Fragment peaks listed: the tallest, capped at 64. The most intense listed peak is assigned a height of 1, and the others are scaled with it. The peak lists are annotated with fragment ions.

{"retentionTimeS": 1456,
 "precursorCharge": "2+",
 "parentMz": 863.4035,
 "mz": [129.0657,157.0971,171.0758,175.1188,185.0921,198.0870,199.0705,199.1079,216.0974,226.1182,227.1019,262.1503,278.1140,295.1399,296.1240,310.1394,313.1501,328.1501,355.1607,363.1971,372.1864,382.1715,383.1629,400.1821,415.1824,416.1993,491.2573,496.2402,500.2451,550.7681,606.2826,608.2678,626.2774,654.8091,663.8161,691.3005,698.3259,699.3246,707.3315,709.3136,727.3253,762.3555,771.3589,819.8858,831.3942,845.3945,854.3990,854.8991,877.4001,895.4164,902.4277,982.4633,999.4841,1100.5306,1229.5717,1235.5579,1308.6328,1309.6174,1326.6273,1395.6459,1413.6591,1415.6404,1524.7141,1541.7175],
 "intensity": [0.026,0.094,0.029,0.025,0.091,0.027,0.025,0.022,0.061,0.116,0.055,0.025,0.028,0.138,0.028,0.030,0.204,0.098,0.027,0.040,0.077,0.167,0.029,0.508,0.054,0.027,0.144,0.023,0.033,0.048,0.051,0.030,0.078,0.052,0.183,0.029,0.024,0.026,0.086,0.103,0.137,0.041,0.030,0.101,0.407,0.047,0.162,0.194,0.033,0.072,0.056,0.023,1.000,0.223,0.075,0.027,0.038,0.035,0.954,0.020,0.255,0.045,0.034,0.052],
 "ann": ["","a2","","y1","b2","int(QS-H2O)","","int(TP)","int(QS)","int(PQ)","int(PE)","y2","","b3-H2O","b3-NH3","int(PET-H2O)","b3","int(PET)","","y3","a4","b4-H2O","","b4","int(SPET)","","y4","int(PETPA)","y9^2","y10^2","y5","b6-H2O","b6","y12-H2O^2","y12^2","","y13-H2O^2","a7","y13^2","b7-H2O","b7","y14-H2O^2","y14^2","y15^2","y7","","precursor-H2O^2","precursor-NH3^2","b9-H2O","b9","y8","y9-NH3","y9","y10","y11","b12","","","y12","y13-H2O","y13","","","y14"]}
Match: SPQSPETPAPQN[Deamidated]QTSR, near certain, 98%
Modifications: deamidation on N12; Monoisotopic mass: 1724.7966 Da; Mass error: -2.4 ppm; Explained intensity: 94%; Bonds covered: 14 of 15; Observed mass: 1724.792 Da; Order not shown by the fragments: P10-Q11

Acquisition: Species: Homo sapiens. The fragments were produced by HCD.